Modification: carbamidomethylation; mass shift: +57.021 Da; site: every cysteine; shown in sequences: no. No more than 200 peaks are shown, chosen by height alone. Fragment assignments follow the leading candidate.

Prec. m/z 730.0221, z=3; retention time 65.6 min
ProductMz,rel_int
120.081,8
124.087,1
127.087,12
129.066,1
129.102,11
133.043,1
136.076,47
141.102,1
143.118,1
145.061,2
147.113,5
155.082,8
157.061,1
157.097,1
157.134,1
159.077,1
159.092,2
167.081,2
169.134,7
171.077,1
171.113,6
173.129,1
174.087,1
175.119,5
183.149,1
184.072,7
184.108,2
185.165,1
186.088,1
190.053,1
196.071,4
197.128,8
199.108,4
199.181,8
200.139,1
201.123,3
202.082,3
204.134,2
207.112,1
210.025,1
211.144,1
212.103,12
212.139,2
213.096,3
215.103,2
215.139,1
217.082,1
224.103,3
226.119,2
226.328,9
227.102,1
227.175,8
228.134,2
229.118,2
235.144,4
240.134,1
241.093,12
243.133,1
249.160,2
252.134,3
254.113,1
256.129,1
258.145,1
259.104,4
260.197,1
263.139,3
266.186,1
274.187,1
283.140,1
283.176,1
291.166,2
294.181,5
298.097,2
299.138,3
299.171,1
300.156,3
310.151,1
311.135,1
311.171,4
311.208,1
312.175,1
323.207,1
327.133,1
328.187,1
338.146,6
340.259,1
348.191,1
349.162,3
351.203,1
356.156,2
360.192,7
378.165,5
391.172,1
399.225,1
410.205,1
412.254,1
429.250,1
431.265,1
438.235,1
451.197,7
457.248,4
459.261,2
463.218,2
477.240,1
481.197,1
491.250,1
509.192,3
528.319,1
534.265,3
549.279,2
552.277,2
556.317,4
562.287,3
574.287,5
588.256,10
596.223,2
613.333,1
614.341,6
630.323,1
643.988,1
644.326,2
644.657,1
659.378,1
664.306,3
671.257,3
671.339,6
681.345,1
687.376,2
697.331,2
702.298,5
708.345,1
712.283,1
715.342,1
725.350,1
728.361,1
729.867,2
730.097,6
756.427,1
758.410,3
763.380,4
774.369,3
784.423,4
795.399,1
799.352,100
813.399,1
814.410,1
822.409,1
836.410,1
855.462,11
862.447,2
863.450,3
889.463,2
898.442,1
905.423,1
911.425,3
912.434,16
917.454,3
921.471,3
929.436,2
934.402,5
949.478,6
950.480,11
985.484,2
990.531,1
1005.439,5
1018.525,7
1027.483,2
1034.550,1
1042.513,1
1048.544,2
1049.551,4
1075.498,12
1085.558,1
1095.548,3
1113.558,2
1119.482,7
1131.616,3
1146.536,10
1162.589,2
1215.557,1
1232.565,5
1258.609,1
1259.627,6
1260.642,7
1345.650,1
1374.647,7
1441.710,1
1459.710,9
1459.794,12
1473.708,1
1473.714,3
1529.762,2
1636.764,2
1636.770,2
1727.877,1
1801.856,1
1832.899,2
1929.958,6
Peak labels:
internal GP-CO 127.087
y(1)-H2O 129.102
imm. C(cam) 133.043
imm. Y 136.076
internal GS 145.061
y(1) 147.113
internal GP 155.082
internal PV-CO 169.134
a(3) 174.087
internal IP-CO 183.149
b(3)-H2O 184.072
internal PN-CO 184.108
internal PV 197.128
internal DL-CO 201.123
b(3) 202.082
y(2) 204.134
internal IP 211.144
internal PN 212.103
internal VD 215.103
internal DL 229.118
internal VY-CO 235.144
b(4)-H2O 241.093
internal GPP 252.134
b(4) 259.104
internal VY 263.139
y(3) 291.166
internal PPV 294.181
internal HC 298.097
internal DLA 300.156
internal VDL 328.187
b(5)-H2O 338.146
internal LAY 348.191
internal PNH 349.162
internal GPPV 351.203
b(5) 356.156
internal PVY 360.192
internal YVD 378.165
y(7)-H2O^2 391.172
internal VDLA 399.225
y(4) 451.197
internal PVYV 459.261
internal DLAY 463.218
internal YVDL 491.250
internal PNHC 509.192
b(7)-H2O 534.265
b(7) 552.277
internal PPVYV 556.317
internal PVYVD 574.287
y(5) 588.256
internal PNHCS 596.223
internal PPVYVD 671.339
internal PVYVDL 687.376
b(8)-H2O 697.331
y(6) 702.298
b(8) 715.342
y(13)-H2O^2 728.361
y(7) 799.352
b(10)-H2O 911.425
y(8) 912.434
b(10) 929.436
y(18)-NH3^2 985.484
b(11) 1042.513
y(9) 1075.498
a(12) 1085.558
b(12)-H2O 1095.548
b(12) 1113.558
y(10) 1146.536
b(13)-H2O 1258.609
y(11) 1259.627
y(12) 1374.647
y(13) 1473.714
y(14) 1636.770
y(16) 1832.899
y(17) 1929.958
Leading candidate: GGSGPPVYVDLAYIPNHCSGK (confidence 0.99)
Modified residues: only the fixed ones | Elemental formula: C97H146N26O30S | Calculated mass: 2187.0419 Da | Precursor error: +1.2 ppm | Share of listed intensity explained: 59% | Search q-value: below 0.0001 | Protein match: Microtubule-associated protein 1A (Map1a, P34926) | Protein positions: 2656-2676 | Stretches of unproven order: G1-S3, P6-V7

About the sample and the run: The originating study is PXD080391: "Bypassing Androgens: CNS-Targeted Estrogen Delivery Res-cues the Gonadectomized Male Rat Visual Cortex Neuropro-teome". The sample was prepared from Rattus norvegicus. Cleaved with trypsin. The spectra were recorded on Orbitrap Exploris 480.